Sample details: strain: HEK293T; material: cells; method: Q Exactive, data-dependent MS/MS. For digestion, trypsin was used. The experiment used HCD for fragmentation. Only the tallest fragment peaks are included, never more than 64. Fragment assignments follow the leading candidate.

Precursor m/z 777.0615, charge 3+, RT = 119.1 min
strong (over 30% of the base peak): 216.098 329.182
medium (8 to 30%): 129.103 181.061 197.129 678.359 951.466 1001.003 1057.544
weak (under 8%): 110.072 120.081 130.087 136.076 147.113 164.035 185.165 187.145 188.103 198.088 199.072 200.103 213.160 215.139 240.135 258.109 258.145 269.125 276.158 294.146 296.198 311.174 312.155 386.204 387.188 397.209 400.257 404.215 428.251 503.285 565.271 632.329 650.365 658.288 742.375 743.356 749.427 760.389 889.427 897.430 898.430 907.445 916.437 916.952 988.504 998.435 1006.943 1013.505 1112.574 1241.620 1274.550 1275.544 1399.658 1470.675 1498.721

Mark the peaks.
129.10 = y(1)-H2O | 130.09 = y(1)-NH3 | 147.11 = y(1) | 185.17 = int. LV-CO | 188.10 = a(2) | 198.09 = b(2)-H2O | 199.07 = b(2)-NH3 | 200.10 = int. AQ | 213.16 = int. LV | 216.10 = b(2) | 258.11 = int. EQ | 258.15 = y(2)-H2O | 276.16 = y(2) | 311.17 = b(3)-H2O | 312.16 = b(3)-NH3 | 329.18 = b(3) | 386.20 = y(3)-H2O | 387.19 = y(3)-NH3 | 400.26 = a(4) | 404.22 = y(3) | 428.25 = b(4) | 503.29 = y(4) | 632.33 = y(5) | 742.38 = b(7) | 743.36 = y(6)-NH3 | 760.39 = y(6) | 889.43 = y(7) | 907.45 = y(15)-NH3++ | 951.47 = y(16)++ | 988.50 = y(8) | 1001.00 = y(17)++ | 1057.54 = y(18)++ | 1112.57 = y(19)-H2O++

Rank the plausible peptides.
{"SQLVAQDDSQRLVEQEVQEK": "99%"}

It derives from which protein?
Centrosome-associated protein CEP250 (CEP250, Q9BV73), residues 1017 to 1036.